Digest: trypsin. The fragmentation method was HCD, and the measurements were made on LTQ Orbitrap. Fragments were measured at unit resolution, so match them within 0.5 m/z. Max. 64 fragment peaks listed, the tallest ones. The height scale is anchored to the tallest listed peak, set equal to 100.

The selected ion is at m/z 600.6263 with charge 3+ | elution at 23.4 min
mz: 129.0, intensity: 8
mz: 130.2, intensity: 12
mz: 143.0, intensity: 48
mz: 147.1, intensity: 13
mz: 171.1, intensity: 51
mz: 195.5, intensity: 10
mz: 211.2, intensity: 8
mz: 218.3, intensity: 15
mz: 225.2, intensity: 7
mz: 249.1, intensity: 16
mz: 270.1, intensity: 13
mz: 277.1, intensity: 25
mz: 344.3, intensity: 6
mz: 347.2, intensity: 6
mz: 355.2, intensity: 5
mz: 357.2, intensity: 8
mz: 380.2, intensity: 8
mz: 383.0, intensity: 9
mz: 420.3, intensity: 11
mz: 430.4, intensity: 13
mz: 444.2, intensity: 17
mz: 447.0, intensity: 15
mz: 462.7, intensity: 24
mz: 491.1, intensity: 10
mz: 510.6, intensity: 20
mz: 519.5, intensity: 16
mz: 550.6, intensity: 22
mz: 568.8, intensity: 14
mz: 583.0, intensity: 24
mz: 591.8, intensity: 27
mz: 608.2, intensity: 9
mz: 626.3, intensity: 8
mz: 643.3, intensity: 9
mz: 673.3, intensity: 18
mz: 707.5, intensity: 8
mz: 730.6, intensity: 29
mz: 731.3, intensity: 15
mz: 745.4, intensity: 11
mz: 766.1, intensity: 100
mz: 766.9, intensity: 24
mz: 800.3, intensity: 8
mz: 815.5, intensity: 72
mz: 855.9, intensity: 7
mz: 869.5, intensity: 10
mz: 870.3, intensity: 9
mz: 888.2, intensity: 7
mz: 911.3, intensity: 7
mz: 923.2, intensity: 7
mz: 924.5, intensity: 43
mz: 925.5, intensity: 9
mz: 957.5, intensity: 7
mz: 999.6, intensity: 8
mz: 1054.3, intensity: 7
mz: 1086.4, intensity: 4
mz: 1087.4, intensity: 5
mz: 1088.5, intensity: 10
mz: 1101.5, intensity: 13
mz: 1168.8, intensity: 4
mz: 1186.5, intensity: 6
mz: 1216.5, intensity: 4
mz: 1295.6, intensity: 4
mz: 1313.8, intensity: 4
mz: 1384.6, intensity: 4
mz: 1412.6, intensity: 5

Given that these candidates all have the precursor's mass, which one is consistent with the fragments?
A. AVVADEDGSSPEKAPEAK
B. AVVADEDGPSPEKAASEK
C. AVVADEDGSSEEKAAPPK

AVVADEDGSSPEKAPEAK, listed as A.

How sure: 99%
Fragment matches: {"a2": 143.0, "y1": 147.1, "b2": 171.1, "y2": 218.3, "b3": 270.1, "y3": 347.2, "y4": 444.2, "y11^2": 550.6, "y12^2": 608.2, "y6-17": 626.3, "y6 or b13^2": 643.3, "y13^2": 673.3, "y14^2": 730.6, "y15^2": 766.1, "y16^2": 815.5, "y17-18^2": 855.9, "y8": 869.5}